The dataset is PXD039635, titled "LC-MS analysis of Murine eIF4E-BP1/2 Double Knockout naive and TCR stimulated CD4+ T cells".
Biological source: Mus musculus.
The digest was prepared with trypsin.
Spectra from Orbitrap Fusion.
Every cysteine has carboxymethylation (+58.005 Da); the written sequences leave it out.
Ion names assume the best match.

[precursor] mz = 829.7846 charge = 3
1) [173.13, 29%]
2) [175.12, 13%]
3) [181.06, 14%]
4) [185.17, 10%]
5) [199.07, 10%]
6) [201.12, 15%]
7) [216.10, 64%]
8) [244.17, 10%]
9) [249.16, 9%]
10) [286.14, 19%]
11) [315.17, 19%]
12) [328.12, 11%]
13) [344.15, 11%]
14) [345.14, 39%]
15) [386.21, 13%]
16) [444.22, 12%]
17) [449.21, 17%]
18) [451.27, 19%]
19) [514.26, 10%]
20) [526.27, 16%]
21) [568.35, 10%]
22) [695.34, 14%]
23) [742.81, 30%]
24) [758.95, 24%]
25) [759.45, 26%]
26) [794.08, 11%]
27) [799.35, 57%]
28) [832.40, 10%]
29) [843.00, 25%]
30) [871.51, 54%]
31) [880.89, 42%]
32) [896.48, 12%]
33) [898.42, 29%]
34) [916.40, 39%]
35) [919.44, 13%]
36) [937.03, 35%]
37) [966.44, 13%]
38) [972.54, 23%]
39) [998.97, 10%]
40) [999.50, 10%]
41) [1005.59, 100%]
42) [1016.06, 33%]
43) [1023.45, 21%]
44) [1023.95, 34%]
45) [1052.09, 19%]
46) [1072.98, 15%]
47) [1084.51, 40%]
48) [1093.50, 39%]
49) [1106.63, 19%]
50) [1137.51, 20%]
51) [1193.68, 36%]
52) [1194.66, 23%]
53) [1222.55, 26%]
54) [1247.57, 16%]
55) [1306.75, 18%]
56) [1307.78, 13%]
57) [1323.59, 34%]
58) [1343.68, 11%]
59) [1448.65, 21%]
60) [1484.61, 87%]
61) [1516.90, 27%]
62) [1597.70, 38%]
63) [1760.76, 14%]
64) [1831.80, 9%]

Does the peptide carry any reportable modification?
No.

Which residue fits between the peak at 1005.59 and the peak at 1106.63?
gap=101.04; residue=threonine (T); residue mass=101.05

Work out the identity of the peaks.
173.13 a(2), 201.12 b(2), 286.14 int(STP), 315.17 b(3), 386.21 b(4), 526.27 b(6)-H2O, 568.35 y(5), 758.95 y(14)++, 759.45 y(14)++ 13C, 843.00 y(16)++, 871.51 y(17)++, 937.03 y(18)++, 972.54 y(19)++, 1005.59 y(9), 1016.06 y(20)++, 1106.63 y(10), 1193.68 y(11), 1306.75 y(12), 1516.90 y(14)

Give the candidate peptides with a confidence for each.
SLNAASAMGPAPLLSTPPSRPPQVK, probability 0.99

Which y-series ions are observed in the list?
y5, y9, y10, y11, y12, y14, y16, y17, y18, y19 and y20.

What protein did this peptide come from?
DNA-binding protein SATB1 (Satb1, Q60611), residues 451 to 475.